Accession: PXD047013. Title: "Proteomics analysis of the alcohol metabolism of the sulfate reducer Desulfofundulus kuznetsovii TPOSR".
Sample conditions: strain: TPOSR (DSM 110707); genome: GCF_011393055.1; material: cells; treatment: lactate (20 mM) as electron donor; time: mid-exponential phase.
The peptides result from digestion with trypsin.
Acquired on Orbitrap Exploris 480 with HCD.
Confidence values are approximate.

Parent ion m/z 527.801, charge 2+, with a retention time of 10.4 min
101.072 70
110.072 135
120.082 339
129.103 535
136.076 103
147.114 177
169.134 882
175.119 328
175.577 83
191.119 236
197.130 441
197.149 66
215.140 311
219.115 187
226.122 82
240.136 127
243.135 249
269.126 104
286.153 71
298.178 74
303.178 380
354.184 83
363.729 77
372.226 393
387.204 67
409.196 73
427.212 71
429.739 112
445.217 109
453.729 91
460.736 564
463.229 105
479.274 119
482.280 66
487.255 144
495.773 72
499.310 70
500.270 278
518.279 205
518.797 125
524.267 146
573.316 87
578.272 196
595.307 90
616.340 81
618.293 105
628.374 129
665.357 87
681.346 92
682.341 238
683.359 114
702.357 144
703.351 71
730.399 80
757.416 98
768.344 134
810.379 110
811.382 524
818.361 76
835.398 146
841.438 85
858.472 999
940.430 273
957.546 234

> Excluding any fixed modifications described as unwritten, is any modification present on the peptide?
The answer is no.

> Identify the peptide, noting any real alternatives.
#1 PVTEKQPQK (99%)

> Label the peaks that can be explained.
Q immonium = 101.072, y1-H2O = 129.103, y1 = 147.114, a2 = 169.134, b2 = 197.130, b3 = 298.178, y3 = 372.226, y7 2+ = 429.739, y8 2+ = 479.274, internal TEKQ = 487.255, prec-H2O 2+ = 518.797, y5 = 628.374, b6-H2O = 665.357, y6 = 757.416, y7-NH3 = 841.438, y7 = 858.472, y8 = 957.546

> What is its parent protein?
ATP-binding protein (GFC01_16090, A0A6N7IUJ3, Desulfofundulus thermobenzoicus), residues 292 to 300 (other genes whose proteins hold it: 1).

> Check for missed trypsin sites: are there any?
n = 1; after K5.

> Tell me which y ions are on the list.
y1, y3, y5, y6, y7 and y8.